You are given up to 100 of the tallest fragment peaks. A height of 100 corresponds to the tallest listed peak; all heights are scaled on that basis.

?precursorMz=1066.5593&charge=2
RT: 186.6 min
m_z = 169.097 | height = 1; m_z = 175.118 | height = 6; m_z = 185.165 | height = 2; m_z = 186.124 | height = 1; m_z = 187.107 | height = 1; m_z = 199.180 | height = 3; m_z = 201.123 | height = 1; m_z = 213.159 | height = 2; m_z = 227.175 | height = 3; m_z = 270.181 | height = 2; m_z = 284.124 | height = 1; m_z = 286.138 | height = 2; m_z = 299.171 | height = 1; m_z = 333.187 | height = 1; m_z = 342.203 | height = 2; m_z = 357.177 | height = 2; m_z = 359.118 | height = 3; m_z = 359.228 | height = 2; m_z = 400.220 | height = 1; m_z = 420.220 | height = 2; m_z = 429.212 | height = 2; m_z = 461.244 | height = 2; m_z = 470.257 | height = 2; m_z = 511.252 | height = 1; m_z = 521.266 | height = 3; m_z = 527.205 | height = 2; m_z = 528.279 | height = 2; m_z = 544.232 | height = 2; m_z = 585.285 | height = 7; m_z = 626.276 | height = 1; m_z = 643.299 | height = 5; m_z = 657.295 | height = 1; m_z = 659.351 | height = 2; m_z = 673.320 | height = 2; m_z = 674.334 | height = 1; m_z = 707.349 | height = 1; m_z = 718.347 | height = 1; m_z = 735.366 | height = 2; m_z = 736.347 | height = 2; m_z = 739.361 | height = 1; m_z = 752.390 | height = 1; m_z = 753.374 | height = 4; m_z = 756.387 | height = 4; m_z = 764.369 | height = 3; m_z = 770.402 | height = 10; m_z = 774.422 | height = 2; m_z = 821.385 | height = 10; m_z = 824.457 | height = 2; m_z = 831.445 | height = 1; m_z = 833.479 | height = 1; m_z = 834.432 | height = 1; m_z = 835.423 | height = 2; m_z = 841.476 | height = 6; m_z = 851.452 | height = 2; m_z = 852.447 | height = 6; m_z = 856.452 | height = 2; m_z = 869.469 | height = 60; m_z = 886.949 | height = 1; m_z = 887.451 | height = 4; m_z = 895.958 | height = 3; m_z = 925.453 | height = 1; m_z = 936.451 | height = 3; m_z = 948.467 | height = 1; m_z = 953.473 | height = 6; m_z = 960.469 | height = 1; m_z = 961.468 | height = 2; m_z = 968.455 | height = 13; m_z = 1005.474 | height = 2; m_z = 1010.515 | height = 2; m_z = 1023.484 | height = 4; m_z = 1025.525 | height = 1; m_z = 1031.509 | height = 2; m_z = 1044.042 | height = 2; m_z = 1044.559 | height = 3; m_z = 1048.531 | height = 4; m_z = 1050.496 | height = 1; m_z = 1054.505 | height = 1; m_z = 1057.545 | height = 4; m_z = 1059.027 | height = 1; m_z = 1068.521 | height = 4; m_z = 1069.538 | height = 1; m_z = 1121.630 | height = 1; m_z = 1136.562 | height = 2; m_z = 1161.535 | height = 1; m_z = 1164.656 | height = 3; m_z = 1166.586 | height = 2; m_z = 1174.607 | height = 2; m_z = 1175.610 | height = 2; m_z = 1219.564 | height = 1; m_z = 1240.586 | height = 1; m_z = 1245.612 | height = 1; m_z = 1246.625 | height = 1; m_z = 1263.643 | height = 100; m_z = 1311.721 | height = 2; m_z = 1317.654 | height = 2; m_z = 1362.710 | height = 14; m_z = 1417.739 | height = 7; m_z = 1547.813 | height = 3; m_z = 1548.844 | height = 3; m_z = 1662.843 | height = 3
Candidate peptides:
1. LIDQDK[Carbamidomethyl]VPVVFGGWTSASR, probability 0.90
Chemical formula: C96H150N26O29 | Calculated monoisotopic mass: 2131.1062 Da | Intensity explained: 73% | Bonds covered: 15 of 18 | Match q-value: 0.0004
Fragment ions:
- y1 +R, 175.118
- y3 +AS, 333.187
- y4 +S, 420.220
- y5 +T, 521.266
- y6 +W, 707.349
- y7 +G, 764.369
- y8 +G, 821.385
- y9 +F, 968.455
- y11 +VV, 1166.586
- y12 +P, 1263.643
- y13 +V, 1362.710
- y14 +K[Carbamidomethyl], 1547.813
- y14 2+, 774.422
- y15 +D, 1662.843
- y16 2+ +Q, 895.958
- y17 2+ +D, 953.473
- b2 +LI, 227.175
- b3 +D, 342.203
- b4 +Q, 470.257
- b5 +D, 585.285
- b6 +K[Carbamidomethyl], 770.402
- b7 +V, 869.469
- b10 +PVV, 1164.656
- b11 +F, 1311.721
- y10-NH3, 1050.496
- y12-NH3, 1246.625
- y16-H2O 2+, 886.949
- y16-NH3 2+, 887.451
- b6-H2O, 752.390
- b6-NH3, 753.374
- b7-H2O, 851.452
- b7-NH3, 852.447
- a2, 199.180
- a7, 841.476
- precursor-H2O 2+, 1057.545
- int(IDQ), 357.177
- int(DQD), 359.118
- int(DK[Carbamidomethyl]V), 400.220
- int(QDK[Carbamidomethyl]V), 528.279
- int(DQDK[Carbamidomethyl]), 544.232

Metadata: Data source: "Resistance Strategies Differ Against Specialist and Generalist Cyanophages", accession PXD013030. Conditions of this sample: organism: Synechococcus; treatment: cyanophage infection. Protein cleavage by trypsin. Instrument: Q Exactive; fragmentation: HCD.